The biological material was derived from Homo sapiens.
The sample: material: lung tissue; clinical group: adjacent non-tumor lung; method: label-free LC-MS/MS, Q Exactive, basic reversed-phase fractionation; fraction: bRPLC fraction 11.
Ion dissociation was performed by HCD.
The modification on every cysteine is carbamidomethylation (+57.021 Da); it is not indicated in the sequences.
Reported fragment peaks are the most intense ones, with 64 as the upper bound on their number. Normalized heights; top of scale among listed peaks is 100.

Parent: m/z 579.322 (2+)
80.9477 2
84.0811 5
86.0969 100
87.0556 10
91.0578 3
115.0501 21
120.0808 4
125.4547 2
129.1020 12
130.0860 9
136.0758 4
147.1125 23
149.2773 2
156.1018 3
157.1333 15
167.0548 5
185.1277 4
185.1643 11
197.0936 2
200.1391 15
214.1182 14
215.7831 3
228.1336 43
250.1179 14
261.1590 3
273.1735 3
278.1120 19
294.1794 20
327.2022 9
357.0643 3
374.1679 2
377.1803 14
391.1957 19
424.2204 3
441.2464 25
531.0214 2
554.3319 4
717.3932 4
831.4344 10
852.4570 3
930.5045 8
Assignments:
84.0811  imm(K-NH3)
86.0969  imm(L/I)
87.0556  a(1)
115.0501  b(1)
120.0808  imm(F)
129.1020  y(1)-H2O
130.0860  y(1)-NH3
136.0758  imm(Y)
147.1125  y(1)
200.1391  a(2)
214.1182  int VN
228.1336  b(2)
250.1179  int NY-CO
261.1590  int IF
278.1120  int NY
294.1794  y(2)
327.2022  b(3)
377.1803  int VNY
391.1957  int NYI
424.2204  b(4)-NH3
441.2464  b(4)
554.3319  y(4)
717.3932  b(6)
831.4344  y(6)
930.5045  y(7)
Possible identities:
#1 [+43.0058]-ALVNYIFFK (very strong, 99%)
Modifications: carbamylation on the N-terminus | Theoretical neutral mass: 1156.6281 Da | Matched intensity: 86% | Residues the ladder does not order: none